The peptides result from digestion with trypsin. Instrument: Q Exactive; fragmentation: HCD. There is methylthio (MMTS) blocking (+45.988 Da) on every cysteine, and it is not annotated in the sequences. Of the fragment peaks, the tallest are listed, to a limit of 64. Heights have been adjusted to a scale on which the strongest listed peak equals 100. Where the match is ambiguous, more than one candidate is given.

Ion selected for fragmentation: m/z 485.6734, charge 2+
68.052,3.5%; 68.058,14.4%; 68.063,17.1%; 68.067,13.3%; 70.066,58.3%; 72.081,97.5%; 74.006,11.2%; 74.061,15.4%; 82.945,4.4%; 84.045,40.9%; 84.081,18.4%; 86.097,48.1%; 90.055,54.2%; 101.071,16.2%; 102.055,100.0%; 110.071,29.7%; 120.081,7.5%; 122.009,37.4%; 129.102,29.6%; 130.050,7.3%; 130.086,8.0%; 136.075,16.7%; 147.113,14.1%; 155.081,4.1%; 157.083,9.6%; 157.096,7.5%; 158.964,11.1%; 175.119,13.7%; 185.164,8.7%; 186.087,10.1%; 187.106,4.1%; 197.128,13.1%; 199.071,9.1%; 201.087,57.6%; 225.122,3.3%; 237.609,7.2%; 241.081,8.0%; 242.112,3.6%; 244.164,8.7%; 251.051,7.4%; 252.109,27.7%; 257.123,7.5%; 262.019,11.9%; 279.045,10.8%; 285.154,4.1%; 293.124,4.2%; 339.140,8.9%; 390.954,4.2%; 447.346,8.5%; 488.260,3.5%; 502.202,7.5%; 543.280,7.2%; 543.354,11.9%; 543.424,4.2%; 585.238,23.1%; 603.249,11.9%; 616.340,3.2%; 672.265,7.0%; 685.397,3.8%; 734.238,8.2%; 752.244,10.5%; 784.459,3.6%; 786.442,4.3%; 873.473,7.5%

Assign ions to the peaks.
90.055 is y1 +A; 252.109 is b2 +HN; 339.140 is b3 +S; 502.202 is b4 +Y; 603.249 is b5 +T; 752.244 is b6 +C; 201.087 is y2-H2O; 585.238 is b5-H2O; 293.124 is b5-H2O 2+; 734.238 is b6-H2O; 74.061 is imm(T); 84.045 is imm(E-H2O); 102.055 is imm(E); 110.071 is imm(H); 136.075 is imm(Y)

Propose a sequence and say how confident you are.
HNSYTCEA (98%)

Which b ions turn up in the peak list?
b2, b3, b4, b5 and b6.

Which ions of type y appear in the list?
y1.

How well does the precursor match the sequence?
Calc. m/z 485.6733, error +0.2 ppm.